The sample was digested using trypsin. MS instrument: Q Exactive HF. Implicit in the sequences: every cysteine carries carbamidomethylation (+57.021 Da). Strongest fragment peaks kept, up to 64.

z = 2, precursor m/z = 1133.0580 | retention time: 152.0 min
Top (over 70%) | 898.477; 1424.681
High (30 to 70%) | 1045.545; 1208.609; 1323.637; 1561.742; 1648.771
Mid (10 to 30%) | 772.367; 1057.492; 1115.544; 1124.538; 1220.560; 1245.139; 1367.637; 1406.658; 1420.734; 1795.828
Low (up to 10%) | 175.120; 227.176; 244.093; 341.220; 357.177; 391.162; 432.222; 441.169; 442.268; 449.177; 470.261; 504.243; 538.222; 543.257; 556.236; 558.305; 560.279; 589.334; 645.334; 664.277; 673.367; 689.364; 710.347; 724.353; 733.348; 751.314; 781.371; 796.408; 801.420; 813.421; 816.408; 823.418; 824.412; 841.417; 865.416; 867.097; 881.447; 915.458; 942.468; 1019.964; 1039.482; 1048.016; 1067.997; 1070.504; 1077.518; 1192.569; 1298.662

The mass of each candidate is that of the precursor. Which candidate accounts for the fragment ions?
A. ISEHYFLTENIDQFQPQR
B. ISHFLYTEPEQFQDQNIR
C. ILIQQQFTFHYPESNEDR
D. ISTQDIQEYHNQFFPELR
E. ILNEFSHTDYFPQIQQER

E.

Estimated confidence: almost certain, 99%
Ions assigned:
898.48  y7
1424.68  y11
1648.77  y13
1208.61  y9
1323.64  y10
1561.74  y12
1045.55  y8
1795.83  y14
1367.64  b11
1124.54  prec-NH3++
1057.49  b9
1220.56  b10
1406.66  y11-H2O
772.37  y12-H2O++
1192.57  a10
881.45  y7-NH3
1039.48  b9-H2O
560.28  y4
781.37  y12++
1019.96  y16++
942.47  b8
673.37  y5
801.42  y6
813.42  a7
1068.00  y17-NH3++
841.42  b7
823.42  b7-H2O
470.26  b4
432.22  y3
341.22  b3
391.16  int NEF
244.09  int NE
357.18  int LNE
175.12  y1
227.18  b2
442.27  a4
543.26  y4-NH3
504.24  int LNEF